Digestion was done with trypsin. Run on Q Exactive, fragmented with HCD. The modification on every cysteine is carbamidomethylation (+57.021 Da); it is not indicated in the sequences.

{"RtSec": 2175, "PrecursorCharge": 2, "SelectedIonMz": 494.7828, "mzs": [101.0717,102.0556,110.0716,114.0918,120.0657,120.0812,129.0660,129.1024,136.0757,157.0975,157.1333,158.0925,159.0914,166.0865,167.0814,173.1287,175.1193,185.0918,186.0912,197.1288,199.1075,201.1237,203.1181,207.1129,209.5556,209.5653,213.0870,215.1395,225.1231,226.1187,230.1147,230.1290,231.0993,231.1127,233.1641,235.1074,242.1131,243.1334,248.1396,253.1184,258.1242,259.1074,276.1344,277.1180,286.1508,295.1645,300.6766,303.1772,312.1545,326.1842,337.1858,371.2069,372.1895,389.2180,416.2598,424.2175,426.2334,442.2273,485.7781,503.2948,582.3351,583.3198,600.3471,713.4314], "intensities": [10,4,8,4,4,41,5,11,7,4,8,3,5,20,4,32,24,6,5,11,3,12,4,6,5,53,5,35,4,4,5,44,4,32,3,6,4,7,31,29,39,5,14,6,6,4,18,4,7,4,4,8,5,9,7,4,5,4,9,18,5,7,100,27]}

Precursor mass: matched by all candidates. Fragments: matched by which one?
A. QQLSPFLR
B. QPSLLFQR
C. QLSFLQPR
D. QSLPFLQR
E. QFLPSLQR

Option E: QFLPSLQR. Series b and y, matched ions: 1 for A, 4 for B, 1 for C, 4 for D and 9 for E.

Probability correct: 99%
Labelled peaks: 101.0717 (a1), 120.0812 (Imm-F), 157.0975 (internal PS-28), 158.0925 (y1-17), 167.0814 (internal PS-18), 173.1287 (internal SL-28), 175.1193 (y1), 185.0918 (internal PS), 201.1237 (internal SL), 248.1396 (a2), 258.1242 (b2-18), 259.1074 (b2-17), 276.1344 (b2), 286.1508 (y2-17), 300.6766 (y5^2+), 303.1772 (y2), 371.2069 (b3-18), 372.1895 (b3-17), 389.2180 (b3), 416.2598 (y3), 426.2334 (internal PSLQ), 485.7781 (prec-18^2+), 503.2948 (y4), 582.3351 (y5-18), 583.3198 (y5-17), 600.3471 (y5), 713.4314 (y6)